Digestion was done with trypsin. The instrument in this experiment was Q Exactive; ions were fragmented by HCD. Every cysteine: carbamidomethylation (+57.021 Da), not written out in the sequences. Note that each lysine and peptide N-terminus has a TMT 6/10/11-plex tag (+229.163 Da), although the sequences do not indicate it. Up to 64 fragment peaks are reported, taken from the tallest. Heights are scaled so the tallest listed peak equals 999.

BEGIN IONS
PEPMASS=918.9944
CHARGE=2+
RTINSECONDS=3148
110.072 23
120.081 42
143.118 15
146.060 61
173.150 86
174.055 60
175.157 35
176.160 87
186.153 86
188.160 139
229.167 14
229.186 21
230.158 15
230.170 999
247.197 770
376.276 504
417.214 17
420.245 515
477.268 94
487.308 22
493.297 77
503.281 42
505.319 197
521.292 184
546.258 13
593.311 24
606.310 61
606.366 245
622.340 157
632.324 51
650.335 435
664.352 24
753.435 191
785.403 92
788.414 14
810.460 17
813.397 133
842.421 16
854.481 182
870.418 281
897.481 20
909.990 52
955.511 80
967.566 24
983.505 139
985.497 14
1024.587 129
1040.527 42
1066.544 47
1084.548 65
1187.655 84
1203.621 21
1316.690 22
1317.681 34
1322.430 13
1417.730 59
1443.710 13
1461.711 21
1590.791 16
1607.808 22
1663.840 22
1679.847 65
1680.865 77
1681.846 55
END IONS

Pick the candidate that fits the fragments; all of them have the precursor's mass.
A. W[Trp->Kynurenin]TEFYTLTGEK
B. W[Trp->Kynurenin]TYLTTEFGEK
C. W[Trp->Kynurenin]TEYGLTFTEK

The answer is W[Trp->Kynurenin]TEYGLTFTEK, option C. Matched b and y ions stand at 9 for A, 8 for B and 18 for C.

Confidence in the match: 90%
Assignments: 230.170 intact tag, 420.245 b1, 376.276 y1, 650.335 b3, 870.418 b5, 606.366 y3, 505.319 y2, 753.435 y4, 521.292 b2, 854.481 y5, 622.340 a3, 983.505 b6, 813.397 b4, 1024.587 y7, 785.403 a4, 1187.655 y8, 955.511 a6, 493.297 a2, 1084.548 b7, 1417.730 y10, 909.990 parent-H2O++, 632.324 b3-H2O, 1066.544 b7-H2O, 503.281 b2-H2O, 120.081 immonium F, 967.566 y6, 487.308 y2-H2O, 1316.690 y9, 1461.711 b10, 842.421 a5, 1443.710 b10-H2O